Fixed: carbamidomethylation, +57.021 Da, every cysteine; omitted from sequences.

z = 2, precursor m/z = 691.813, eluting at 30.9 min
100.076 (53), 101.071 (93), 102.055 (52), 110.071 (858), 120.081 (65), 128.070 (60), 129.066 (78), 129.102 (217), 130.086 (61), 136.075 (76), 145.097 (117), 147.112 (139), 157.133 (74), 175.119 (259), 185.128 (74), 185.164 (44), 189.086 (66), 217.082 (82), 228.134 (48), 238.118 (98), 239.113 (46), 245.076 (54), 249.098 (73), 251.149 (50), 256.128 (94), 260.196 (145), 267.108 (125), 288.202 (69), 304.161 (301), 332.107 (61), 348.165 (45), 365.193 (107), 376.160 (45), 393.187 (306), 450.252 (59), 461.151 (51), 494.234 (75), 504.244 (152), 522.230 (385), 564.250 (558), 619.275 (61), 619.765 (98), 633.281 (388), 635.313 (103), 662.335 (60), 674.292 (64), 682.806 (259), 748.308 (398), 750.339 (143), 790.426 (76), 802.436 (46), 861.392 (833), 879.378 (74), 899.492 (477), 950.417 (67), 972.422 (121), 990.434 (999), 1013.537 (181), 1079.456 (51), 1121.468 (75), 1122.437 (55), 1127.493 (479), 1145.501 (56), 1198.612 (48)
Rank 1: (+27.99)-VQHELDEAEER
Certainty: moderate
Close rivals: none
Precursor neutral mass: 1381.611 Da
Peak annotations: 100.08 a1; 101.07 imm Q; 102.06 imm E; 110.07 imm H; 128.07 b1; 175.12 y1; 217.08 int. DE-CO; 228.13 a2; 238.12 b2-H2O; 239.11 int. HE-CO; 245.08 int. DE; 249.10 int. HE-H2O; 256.13 b2; 267.11 int. HE; 304.16 y2; 365.19 a3; 376.16 b3-NH3; 393.19 b3; 494.23 a4; 504.24 y4; 522.23 b4; 564.25 y9++; 619.28 y10-H2O++; 619.77 y10-NH3++; 633.28 y5; 635.31 b5; 682.81 precursor-H2O++; 748.31 y6; 750.34 b6; 861.39 y7; 879.38 b7; 950.42 b8; 972.42 y8-H2O; 990.43 y8; 1079.46 b9; 1127.49 y9

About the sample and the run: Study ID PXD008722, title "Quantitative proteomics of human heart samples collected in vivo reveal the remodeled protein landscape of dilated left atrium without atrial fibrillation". Biological source: Homo sapiens. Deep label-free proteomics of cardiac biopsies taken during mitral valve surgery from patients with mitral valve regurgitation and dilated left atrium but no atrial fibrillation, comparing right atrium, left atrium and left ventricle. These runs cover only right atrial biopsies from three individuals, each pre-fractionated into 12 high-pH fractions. The sample: material: right atrium biopsy; clinical group: mitral valve regurgitation; fraction: 4. Proteins were digested with trypsin. Recorded with HCD fragmentation (instrument: Q Exactive).